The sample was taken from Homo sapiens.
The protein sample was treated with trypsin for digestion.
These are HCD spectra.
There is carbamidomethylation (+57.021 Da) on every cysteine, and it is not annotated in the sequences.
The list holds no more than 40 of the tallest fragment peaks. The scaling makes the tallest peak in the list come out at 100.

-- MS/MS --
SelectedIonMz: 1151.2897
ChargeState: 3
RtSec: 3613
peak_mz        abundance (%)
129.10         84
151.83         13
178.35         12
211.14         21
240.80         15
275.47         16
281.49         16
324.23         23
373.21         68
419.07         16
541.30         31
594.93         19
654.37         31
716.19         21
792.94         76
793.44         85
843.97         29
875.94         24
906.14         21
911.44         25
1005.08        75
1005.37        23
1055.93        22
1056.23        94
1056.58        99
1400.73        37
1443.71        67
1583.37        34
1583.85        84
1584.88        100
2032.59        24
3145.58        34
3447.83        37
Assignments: y3 (373.21), y5 (541.30), y6 (654.37), y14 (1584.88), y14++ (792.94), y18++ (1005.08), y29++ (1583.37), b9 (911.44), b14 (1443.71), y1-H2O (129.10), internal PLI (324.23), y14++ 13C (793.44)
ID: GTKPPSVEDGFQTVPLITPLEVNHLQLPAPEK, 0.60; else anything else, 0.40